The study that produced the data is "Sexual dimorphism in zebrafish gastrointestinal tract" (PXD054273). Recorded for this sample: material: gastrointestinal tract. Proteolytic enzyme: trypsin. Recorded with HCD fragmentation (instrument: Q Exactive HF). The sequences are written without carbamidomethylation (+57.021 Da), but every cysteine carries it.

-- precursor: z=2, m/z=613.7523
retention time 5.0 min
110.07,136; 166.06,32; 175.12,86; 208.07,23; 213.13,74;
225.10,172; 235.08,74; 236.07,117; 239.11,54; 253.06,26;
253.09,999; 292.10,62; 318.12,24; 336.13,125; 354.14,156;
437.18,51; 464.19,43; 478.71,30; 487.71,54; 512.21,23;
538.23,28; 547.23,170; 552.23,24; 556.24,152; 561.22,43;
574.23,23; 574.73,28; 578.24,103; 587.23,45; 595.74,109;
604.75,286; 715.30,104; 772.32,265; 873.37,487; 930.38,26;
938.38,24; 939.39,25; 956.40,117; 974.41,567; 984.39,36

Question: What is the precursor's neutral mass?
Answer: The value is 1225.490 Da, the product of (m/z − 1.00728) and 2.

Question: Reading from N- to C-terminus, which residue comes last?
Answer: Arginine [R].

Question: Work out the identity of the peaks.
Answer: 253.09 (b2), 974.41 (y8), 873.37 (y7), 604.75 (prec-H2O++), 772.32 (y6), 225.10 (a2), 547.23 (y9-H2O++), 354.14 (b3), 556.24 (y9++), 110.07 (immonium H), 336.13 (b3-H2O), 956.40 (y8-H2O), 715.30 (y5), 578.24 (y4), 175.12 (y1), 235.08 (b2-H2O), 487.71 (y8++), 239.11 (int(HT)), 437.18 (y7++), 464.19 (y3), 478.71 (y8-H2O++), 512.21 (b5)

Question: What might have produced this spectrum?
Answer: DHTTGHNCER
Match probability: 99%
Other contenders: none found

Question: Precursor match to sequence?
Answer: +0.5 ppm, based on a calculated m/z of 613.7520.